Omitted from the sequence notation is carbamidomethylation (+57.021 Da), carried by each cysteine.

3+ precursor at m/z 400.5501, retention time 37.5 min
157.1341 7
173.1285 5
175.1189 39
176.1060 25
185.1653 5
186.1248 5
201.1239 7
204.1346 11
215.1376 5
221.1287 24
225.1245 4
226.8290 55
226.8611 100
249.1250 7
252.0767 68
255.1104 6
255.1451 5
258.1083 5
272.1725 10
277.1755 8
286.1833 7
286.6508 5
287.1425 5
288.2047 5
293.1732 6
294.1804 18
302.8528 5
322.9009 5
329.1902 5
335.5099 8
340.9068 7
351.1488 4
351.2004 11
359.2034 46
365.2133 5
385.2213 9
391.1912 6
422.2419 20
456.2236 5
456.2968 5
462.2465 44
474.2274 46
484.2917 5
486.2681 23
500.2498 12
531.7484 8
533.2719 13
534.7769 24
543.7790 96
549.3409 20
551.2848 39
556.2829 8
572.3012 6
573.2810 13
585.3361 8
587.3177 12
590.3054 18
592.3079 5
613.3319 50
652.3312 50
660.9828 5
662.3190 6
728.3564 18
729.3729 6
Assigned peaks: {"y1 +R": 175.1189, "y2 +P": 272.1725, "y3 +S": 359.2034, "y4 +D": 474.2274, "y5 +I": 587.3177, "y8++ +RVE": 486.2681, "y9++ +D": 543.7790, "b3 +IDR": 385.2213, "b4 +V": 484.2917, "b5 +E": 613.3319, "y2-NH3": 255.1451, "y4-H2O": 456.2236, "y9-H2O++": 534.7769, "a2": 201.1239, "a4": 456.2968, "a5": 585.3361, "int DRVE": 500.2498}
Possible sequences:
#1 IDRVEIDSPR	high, 99%
Modified residues: none | Precursor mass error: -1.8 ppm | Backbone bonds with an ion: 9 of 9 | From protein: DNA topoisomerase 4 subunit A (parC, P0AFI3) | Residues: 734-743

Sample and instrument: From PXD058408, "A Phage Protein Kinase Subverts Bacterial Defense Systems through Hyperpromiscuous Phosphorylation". Species: Escherichia coli. Enzyme used for proteolysis: trypsin. Fragmentation was carried out by HCD.